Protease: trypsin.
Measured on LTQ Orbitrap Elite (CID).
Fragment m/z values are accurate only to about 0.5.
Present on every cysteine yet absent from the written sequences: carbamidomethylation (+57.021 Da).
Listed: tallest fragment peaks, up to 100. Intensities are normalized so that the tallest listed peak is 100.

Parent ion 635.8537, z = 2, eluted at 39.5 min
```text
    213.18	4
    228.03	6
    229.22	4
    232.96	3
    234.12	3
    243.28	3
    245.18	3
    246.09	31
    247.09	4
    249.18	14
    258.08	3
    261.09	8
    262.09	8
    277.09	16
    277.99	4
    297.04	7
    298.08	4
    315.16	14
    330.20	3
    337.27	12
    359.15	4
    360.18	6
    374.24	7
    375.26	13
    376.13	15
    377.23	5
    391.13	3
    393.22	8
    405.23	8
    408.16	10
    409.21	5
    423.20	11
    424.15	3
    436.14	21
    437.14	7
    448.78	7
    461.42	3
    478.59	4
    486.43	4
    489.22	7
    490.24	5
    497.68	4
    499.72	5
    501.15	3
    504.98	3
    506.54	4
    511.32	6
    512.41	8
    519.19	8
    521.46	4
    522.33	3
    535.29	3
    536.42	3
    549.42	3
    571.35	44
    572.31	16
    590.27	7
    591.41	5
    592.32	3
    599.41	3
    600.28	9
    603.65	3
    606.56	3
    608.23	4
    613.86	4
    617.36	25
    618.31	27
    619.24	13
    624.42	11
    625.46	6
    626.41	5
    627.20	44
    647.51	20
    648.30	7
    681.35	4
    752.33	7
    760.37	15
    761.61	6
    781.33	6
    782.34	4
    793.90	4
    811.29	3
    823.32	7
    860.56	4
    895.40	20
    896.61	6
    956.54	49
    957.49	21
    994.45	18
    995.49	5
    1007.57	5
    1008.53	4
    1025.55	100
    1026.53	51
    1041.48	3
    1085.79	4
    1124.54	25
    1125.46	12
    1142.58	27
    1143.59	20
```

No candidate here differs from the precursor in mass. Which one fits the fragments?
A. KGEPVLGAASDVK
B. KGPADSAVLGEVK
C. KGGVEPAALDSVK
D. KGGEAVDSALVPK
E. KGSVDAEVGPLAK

The answer is A, KGEPVLGAASDVK.

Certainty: confident, 99%
Explained peaks: b11 = 1025.55, b11+i = 1026.53, y10 = 956.54, precursor-H2O^2 = 627.20, y2 = 246.09, y12 = 1142.58, b12 = 1124.54, y10+i = 957.49, y12+i = 1143.59, y8 = 760.37, b3 = 315.16, b12+i = 1125.46, b6 = 624.42, y5 = 519.19, y6 = 590.27, b3-H2O = 297.04, b8 = 752.33, b5 = 511.32, b11-H2O = 1007.57, b7 = 681.35